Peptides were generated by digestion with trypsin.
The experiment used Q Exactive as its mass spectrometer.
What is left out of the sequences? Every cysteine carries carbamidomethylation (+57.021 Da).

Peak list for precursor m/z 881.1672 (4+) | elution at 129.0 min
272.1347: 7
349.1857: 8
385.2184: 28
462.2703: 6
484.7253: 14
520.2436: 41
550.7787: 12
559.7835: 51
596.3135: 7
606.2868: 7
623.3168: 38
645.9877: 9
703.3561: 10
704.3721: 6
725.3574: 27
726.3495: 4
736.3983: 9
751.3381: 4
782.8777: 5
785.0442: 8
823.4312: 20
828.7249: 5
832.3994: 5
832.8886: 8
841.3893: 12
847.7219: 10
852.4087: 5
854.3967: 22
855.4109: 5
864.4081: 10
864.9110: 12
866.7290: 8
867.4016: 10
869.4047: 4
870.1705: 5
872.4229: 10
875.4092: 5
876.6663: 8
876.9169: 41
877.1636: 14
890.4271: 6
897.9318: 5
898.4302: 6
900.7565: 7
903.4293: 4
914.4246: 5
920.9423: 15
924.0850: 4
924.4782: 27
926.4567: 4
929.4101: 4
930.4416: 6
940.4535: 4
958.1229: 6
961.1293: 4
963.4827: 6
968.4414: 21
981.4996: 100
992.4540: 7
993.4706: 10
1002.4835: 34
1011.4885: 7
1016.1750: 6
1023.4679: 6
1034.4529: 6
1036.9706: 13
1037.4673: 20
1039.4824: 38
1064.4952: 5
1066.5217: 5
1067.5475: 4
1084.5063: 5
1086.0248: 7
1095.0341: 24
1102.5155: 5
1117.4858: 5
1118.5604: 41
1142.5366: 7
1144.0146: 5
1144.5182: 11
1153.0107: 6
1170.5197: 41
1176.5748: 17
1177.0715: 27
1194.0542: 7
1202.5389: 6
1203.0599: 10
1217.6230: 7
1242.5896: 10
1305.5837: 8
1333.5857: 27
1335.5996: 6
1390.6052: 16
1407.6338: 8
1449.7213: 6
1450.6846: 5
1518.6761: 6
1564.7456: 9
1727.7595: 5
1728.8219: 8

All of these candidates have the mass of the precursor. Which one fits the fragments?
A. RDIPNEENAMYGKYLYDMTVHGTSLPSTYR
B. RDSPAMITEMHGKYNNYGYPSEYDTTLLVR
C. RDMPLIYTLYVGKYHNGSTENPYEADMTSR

A - RDIPNEENAMYGKYLYDMTVHGTSLPSTYR. b and y ions matched in the spectrum: 37 for A, 2 for B and 1 for C.

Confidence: 0.99
Fragment assignments:
- y5, 623.32
- y6, 736.40
- y7, 823.43
- y8, 924.48
- y9, 981.50
- y10, 1118.56
- y10++, 559.78
- y11, 1217.62
- y13, 1449.72
- y14, 1564.75
- y14++, 782.88
- y15++, 864.41
- y16++, 920.94
- y17++, 1002.48
- y18++, 1066.52
- y19++, 1095.03
- y20++, 1176.57
- b2, 272.13
- b3, 385.22
- b5, 596.31
- b6, 725.36
- b7, 854.40
- b8, 968.44
- b8++, 484.73
- b9, 1039.48
- b9++, 520.24
- b10, 1170.52
- b11, 1333.59
- b12, 1390.61
- b14++, 841.39
- b15++, 897.93
- b17++, 1036.97
- b19++, 1153.01
- b20++, 1202.54
- b21+++, 847.72
- b22+++, 866.73
- b24+++, 929.41
- y5-NH3, 606.29
- y9-H2O, 963.48
- y10-H2O++, 550.78
- y15-H2O++, 855.41
- y17-H2O++, 993.47
- y19-H2O++, 1086.02
- b13-NH3++, 751.34
- b19-H2O++, 1144.01
- b19-NH3++, 1144.52
- b20-NH3++, 1194.05
- a8, 940.45
- a9, 1011.49
- a11, 1305.58
- precursor-H2O++++, 876.67
- precursor-NH3++++, 876.92
- YGK internal, 349.19
- GKYL internal, 462.27
- y15++ M+1, 864.91
- precursor-NH3++++ M+1, 877.16
- b15++ M+1, 898.43
- b17++ M+1, 1037.47
- y20++ M+1, 1177.07